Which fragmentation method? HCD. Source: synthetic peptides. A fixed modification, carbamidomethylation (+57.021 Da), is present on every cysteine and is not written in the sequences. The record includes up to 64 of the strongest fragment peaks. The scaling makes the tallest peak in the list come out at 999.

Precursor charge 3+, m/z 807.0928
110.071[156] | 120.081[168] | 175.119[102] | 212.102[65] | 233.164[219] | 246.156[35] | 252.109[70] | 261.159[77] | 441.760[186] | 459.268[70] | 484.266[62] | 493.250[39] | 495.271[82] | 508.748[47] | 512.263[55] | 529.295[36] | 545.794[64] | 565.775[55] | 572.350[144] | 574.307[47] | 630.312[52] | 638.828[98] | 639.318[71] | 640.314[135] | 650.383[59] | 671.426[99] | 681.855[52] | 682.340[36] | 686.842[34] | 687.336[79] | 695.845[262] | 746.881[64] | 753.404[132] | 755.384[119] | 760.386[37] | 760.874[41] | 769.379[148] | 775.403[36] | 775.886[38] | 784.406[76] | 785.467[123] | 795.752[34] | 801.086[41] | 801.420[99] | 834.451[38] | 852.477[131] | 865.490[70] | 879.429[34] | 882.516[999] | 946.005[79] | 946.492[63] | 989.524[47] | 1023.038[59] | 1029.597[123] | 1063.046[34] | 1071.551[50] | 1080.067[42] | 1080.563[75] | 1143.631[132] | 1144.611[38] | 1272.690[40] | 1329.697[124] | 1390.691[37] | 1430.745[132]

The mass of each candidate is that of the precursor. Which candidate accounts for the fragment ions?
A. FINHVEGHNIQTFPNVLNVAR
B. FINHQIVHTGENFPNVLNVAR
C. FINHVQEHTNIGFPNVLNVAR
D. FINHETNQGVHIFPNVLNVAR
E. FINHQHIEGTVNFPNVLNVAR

Final answer: B, FINHQIVHTGENFPNVLNVAR. Number of matched b and y ions: 16 for A, 29 for B, 16 for C, 16 for D and 19 for E.

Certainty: secure
Fragment ions: 110.071 = immonium H; 120.081 = immonium F; 175.119 = y1; 212.102 = int. PN; 233.164 = a2; 246.156 = y2; 252.109 = int. NH; 261.159 = b2; 441.760 = y8^2; 459.268 = y4; 484.266 = a4; 493.250 = int. INHQ; 495.271 = b8^2; 512.263 = b4; 545.794 = b9^2; 572.350 = y5; 574.307 = b10^2; 630.312 = b11-NH3^2; 638.828 = b11^2; 640.314 = b5; 671.426 = y6; 686.842 = b12-H2O^2; 687.336 = b12-NH3^2; 695.845 = b12^2; 753.404 = b6; 760.386 = b13-H2O^2; 760.874 = b13-NH3^2; 769.379 = b13^2; 775.403 = y14-H2O^2; 775.886 = y14-NH3^2; 784.406 = y14^2; 785.467 = y7; 801.086 = parent-H2O^3; 801.420 = parent-NH3^3; 834.451 = b7-H2O; 852.477 = b7; 865.490 = y8-NH3; 882.516 = y8; 946.005 = y17-NH3^2; 989.524 = b8; 1023.038 = y18^2; 1029.597 = y9; 1071.551 = y19-NH3^2; 1080.067 = y19^2; 1080.563 = y19^2 iso1; 1143.631 = y10; 1272.690 = y11; 1329.697 = y12; 1390.691 = b12; 1430.745 = y13